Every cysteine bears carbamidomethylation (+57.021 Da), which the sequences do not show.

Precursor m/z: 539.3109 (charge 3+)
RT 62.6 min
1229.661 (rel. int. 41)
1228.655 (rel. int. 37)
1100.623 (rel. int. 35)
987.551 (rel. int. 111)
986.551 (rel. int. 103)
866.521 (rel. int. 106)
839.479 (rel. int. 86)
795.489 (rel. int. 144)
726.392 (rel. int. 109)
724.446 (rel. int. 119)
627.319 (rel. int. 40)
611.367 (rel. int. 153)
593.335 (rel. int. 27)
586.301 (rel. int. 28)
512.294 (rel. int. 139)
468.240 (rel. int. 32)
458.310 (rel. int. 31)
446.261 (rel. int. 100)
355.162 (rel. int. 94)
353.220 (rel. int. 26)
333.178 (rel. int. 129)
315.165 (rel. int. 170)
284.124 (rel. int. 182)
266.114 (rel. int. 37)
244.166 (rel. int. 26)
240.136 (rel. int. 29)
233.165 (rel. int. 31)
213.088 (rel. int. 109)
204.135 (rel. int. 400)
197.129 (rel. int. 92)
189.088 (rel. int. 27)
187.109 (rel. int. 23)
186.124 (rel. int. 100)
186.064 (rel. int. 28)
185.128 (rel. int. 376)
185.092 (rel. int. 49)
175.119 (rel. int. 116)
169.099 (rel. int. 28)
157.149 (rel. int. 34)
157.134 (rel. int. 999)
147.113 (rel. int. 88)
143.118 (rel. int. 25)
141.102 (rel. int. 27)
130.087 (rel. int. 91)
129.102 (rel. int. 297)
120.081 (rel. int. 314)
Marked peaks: y1 +K 147.113, y2 +G 204.135, y3 +E 333.178, y4 +I 446.261, y5 +F 593.335, b2 +AI 185.128, y1-H2O 129.102, y1-NH3 130.087, y2-H2O 186.124, y2-NH3 187.109, y3-H2O 315.165, a2 157.134, imm(F) 120.081
Sequences that fit:
1. AILGGRQDVLFIEGK	fairly confident
Precursor mass error: +0.9 ppm | Intensity explained: 58% | Backbone bonds with an ion: 6 of 14 | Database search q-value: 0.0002 | Observed mass: 1614.911 Da | Residues the ladder does not order: A1-I2, L3-L10

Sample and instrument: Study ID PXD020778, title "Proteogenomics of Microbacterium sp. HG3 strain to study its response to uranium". Biological source: Microbacterium sp. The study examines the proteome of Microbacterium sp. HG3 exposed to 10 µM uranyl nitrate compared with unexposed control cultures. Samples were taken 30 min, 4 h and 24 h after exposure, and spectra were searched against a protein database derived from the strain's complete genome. Sample conditions: strain: HG3. Enzyme used for proteolysis: trypsin. Source instrument: Q Exactive HF.